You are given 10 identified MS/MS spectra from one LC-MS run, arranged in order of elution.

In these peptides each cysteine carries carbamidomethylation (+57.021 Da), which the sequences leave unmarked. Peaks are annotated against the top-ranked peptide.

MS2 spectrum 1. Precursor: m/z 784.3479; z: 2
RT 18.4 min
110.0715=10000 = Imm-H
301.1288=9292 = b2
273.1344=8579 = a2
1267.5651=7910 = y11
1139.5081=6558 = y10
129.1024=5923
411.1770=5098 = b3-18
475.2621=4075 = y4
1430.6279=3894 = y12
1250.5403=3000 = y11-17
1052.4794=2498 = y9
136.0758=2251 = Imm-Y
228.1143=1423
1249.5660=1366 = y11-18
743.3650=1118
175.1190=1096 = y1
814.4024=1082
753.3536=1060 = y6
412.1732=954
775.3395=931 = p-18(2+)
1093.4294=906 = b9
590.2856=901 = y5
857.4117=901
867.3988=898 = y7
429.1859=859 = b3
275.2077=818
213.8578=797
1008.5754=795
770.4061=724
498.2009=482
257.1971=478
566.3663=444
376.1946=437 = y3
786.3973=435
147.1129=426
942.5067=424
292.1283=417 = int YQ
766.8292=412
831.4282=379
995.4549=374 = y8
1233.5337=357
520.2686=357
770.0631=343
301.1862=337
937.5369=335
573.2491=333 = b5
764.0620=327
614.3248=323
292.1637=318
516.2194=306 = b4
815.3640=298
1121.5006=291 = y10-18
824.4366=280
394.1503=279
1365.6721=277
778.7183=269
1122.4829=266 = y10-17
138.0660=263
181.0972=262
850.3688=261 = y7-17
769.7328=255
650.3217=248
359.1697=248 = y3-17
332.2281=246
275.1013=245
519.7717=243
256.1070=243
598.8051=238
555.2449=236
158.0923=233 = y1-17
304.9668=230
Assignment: HYQSGQNYDVNSR
Probability correct: 0.99
Mass error: +0.1 ppm | Share of listed intensity explained: 75% | Cleavages seen: 11 of 12 | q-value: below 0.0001

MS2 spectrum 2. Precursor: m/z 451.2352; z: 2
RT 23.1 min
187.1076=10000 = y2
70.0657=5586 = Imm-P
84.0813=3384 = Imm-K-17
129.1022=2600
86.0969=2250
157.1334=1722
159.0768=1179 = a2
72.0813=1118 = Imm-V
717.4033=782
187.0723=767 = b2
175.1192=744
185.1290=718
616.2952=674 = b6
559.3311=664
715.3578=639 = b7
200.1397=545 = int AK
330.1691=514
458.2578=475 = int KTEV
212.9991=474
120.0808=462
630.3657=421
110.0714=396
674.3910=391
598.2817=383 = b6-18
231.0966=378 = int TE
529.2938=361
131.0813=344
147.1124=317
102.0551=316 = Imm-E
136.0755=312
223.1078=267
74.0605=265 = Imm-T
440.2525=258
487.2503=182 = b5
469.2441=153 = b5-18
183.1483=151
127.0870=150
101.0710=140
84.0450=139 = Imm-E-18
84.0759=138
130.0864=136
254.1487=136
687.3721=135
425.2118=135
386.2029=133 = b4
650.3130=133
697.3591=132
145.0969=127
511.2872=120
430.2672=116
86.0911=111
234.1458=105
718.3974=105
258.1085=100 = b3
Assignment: DAAKTEVPA
Probability correct: 0.98
Mass error: +0.6 ppm | Share of listed intensity explained: 62% | Cleavages seen: 6 of 8 | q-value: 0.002

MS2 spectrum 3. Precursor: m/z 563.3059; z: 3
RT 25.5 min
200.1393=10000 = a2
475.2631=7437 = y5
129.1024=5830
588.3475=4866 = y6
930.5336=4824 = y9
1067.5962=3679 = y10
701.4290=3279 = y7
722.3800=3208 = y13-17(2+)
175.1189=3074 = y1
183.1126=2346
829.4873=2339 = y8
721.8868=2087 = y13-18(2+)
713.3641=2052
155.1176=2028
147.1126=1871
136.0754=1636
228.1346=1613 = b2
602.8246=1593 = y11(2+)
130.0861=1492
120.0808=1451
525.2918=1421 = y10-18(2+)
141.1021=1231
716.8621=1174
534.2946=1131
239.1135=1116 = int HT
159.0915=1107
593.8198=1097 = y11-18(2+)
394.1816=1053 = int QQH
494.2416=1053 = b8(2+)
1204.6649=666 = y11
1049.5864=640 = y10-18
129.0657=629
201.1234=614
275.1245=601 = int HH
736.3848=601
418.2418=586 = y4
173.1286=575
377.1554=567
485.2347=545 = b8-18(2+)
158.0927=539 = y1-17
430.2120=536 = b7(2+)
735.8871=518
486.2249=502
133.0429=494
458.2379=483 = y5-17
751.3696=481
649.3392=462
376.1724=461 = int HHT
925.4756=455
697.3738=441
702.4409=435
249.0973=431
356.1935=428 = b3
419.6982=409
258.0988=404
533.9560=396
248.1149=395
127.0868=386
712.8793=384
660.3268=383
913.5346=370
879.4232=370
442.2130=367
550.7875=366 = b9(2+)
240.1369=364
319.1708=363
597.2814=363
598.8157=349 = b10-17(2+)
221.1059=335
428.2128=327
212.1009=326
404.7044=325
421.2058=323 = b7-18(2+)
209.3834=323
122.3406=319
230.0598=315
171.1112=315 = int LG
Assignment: NIQQHHTQLLGSGVR
Probability correct: 0.99
Mass error: +2.6 ppm | Share of listed intensity explained: 62% | Cleavages seen: 11 of 14 | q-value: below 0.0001

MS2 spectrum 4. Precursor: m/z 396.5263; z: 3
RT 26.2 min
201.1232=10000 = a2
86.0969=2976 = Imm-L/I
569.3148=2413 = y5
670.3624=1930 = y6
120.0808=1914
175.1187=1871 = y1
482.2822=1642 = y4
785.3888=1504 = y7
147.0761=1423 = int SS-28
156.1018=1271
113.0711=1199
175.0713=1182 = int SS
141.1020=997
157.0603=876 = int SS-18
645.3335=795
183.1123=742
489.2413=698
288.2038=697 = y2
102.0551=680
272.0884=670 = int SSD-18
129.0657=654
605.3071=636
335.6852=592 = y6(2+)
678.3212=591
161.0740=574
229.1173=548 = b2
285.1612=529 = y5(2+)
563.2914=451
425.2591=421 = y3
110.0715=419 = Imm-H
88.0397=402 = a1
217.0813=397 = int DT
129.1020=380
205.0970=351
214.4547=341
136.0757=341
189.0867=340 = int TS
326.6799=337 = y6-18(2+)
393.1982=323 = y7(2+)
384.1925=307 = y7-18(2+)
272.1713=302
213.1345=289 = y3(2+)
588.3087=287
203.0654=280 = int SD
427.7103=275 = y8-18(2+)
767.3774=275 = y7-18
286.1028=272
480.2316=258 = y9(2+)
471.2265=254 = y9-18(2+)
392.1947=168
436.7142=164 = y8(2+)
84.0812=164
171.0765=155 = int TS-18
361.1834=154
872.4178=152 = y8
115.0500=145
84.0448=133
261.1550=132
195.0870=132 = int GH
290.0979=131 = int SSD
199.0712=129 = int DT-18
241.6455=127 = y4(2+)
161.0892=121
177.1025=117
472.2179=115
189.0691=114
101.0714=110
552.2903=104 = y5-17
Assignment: DISSDTSGHLR
Probability correct: 0.99
Mass error: -0.6 ppm | Share of listed intensity explained: 70% | Cleavages seen: 9 of 10 | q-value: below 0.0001

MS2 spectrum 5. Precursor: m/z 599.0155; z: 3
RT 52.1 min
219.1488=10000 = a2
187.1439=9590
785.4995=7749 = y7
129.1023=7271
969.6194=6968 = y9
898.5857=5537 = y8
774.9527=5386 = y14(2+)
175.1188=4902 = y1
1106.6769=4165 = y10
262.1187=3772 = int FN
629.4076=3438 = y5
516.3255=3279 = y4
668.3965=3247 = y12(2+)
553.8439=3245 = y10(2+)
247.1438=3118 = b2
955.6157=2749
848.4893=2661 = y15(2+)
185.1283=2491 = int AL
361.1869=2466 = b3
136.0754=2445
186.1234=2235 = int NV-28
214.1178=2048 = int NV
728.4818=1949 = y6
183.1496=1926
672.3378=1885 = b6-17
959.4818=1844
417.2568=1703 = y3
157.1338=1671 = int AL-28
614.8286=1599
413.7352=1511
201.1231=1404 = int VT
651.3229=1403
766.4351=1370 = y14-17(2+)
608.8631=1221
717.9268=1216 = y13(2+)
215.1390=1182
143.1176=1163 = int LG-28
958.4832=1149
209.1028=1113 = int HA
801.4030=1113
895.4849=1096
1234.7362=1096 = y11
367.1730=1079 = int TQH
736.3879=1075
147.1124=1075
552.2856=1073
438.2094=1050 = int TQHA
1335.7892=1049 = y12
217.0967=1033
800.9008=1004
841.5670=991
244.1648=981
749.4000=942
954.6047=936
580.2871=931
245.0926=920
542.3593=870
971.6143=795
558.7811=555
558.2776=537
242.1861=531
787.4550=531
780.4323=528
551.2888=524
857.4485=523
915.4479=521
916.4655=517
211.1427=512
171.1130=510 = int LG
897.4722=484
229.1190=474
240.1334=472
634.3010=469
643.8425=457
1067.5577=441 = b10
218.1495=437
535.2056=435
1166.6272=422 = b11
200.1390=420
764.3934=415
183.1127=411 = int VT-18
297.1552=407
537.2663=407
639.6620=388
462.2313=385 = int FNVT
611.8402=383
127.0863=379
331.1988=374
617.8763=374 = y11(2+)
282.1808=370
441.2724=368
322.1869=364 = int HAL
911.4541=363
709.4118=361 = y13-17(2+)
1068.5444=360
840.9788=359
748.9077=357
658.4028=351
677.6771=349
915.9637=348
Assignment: VFNVTQHALGVIVNKR
Probability correct: 0.99
Mass error: -1.0 ppm | Share of listed intensity explained: 61% | Cleavages seen: 14 of 15 | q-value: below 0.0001

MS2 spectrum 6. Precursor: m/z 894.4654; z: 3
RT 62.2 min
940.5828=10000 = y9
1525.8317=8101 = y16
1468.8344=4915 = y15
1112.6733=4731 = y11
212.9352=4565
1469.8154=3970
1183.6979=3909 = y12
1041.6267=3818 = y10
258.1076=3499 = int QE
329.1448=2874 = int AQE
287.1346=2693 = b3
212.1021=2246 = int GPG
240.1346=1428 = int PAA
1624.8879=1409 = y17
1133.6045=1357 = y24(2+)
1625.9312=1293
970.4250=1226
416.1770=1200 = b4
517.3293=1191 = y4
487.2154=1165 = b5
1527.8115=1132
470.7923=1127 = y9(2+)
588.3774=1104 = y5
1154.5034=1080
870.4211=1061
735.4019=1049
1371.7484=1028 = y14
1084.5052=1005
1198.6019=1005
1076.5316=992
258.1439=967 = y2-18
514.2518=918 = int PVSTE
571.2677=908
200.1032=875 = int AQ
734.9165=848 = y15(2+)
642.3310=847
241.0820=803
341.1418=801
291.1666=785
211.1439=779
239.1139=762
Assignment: SAQEAGPVSTEVGPGMAATPAALALKEK
Probability correct: 0.90
Mass error: +0.1 ppm | Share of listed intensity explained: 72% | Cleavages seen: 13 of 27 | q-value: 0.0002

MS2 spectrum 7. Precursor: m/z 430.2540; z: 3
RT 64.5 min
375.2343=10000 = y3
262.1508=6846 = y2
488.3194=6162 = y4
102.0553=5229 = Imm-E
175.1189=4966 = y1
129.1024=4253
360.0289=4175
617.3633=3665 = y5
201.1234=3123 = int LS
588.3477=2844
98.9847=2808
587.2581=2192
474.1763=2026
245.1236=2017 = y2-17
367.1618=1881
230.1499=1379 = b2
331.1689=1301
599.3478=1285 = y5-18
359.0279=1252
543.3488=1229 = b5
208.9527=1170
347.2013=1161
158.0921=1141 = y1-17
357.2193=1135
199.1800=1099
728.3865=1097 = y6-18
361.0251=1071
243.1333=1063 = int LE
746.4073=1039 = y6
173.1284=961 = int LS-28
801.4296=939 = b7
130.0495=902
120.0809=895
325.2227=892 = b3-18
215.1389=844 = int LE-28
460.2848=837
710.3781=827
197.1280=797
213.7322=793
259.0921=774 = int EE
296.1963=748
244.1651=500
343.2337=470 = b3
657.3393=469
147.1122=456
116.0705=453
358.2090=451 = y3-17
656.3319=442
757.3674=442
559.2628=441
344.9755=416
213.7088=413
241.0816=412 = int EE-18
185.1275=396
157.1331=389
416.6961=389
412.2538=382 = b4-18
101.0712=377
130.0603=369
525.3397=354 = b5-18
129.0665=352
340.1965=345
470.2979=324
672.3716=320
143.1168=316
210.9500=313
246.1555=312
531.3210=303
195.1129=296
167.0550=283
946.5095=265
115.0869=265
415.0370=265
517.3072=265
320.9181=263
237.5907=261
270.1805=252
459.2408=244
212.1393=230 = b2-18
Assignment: TKLSLEELLSR
Probability correct: 0.99
Mass error: +0.3 ppm | Share of listed intensity explained: 56% | Cleavages seen: 8 of 10 | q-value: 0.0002

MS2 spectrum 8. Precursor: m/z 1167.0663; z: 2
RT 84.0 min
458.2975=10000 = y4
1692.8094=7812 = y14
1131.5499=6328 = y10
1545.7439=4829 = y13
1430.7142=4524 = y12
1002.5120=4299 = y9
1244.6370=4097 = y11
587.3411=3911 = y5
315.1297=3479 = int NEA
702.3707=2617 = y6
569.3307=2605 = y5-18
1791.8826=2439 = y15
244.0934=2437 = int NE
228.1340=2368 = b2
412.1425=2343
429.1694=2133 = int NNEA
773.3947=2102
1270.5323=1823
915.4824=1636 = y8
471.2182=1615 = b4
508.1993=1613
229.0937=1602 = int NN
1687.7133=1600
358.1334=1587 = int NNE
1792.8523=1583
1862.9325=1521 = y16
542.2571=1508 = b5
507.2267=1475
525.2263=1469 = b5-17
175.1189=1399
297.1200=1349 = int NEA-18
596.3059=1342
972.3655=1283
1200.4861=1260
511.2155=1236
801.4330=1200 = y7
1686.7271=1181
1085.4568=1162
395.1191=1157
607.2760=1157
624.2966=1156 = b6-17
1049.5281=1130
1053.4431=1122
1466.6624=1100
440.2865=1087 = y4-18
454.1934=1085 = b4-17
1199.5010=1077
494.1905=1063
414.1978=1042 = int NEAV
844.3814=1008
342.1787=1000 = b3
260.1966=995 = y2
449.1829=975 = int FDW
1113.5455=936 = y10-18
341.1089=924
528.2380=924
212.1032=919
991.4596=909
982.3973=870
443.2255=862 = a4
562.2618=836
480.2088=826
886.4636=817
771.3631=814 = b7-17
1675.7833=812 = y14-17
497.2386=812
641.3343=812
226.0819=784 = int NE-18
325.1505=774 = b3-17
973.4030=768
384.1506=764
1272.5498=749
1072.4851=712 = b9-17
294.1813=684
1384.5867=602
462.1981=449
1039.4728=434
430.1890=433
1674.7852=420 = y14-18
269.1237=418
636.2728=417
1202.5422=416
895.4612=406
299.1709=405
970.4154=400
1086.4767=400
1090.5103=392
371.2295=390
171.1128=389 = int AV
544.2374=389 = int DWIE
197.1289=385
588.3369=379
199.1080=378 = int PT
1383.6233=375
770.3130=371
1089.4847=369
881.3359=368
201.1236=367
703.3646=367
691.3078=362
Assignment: LNNEAVFDWIESNVDEPTIK
Probability correct: 0.99
Mass error: -1.8 ppm | Share of listed intensity explained: 64% | Cleavages seen: 16 of 19 | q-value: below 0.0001

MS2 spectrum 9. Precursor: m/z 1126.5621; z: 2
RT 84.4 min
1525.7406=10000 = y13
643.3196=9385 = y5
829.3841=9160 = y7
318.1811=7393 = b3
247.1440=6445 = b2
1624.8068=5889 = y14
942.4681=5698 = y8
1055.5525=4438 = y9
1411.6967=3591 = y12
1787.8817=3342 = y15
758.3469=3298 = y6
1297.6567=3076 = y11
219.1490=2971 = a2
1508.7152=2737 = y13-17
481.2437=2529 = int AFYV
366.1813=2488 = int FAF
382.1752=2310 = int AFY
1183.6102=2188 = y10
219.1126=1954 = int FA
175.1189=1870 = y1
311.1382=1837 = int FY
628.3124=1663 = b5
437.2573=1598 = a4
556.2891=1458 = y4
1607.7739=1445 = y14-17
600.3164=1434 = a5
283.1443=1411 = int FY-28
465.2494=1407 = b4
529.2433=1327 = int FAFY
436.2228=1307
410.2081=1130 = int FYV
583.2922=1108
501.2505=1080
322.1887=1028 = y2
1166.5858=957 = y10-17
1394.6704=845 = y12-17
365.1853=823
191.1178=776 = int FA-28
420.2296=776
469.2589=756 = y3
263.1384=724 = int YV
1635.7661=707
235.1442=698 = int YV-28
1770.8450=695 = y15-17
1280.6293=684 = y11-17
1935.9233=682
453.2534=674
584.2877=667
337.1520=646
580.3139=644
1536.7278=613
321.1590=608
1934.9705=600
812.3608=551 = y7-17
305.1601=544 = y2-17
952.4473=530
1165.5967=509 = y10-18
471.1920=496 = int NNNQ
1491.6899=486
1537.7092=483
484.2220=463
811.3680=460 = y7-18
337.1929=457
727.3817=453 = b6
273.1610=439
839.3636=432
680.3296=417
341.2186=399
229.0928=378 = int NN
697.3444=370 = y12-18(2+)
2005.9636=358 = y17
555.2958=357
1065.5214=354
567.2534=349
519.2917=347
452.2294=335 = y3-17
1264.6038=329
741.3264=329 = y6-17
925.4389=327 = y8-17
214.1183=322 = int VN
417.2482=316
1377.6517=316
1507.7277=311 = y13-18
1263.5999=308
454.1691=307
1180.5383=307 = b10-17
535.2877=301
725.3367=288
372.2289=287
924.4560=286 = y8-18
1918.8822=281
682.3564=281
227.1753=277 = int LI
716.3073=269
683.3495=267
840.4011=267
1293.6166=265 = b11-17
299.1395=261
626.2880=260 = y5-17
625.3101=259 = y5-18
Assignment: VFAFYVNNNQLIADSSFFR
Probability correct: 0.99
Mass error: +1.5 ppm | Share of listed intensity explained: 85% | Cleavages seen: 17 of 18 | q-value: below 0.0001

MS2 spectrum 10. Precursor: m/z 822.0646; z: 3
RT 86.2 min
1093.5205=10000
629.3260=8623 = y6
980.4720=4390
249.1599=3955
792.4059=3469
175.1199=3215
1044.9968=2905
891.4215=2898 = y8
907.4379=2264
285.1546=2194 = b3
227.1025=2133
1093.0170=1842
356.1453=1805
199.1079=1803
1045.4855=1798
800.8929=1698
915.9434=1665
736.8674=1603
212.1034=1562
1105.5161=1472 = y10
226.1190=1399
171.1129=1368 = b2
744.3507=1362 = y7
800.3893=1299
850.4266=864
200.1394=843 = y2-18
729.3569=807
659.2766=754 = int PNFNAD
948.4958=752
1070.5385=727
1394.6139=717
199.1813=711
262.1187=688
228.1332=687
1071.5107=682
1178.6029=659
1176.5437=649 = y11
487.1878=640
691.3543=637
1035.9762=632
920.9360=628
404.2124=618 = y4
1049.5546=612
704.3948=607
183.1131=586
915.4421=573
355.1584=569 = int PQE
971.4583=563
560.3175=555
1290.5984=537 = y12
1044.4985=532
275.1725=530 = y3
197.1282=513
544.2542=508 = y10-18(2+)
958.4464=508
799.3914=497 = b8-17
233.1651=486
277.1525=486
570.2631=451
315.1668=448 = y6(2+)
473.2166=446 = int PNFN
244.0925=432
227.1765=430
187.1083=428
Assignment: GINLGDVFPNFNADVFDPQEGAK
Probability correct: 0.90
Mass error: +0.5 ppm | Share of listed intensity explained: 27% | Cleavages seen: 10 of 22 | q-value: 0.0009

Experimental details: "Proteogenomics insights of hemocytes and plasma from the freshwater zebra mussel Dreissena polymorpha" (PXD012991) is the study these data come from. Sampled organism(s): Dreissena polymorpha. Proteolysis was carried out with trypsin. Note that the instrument was Q Exactive.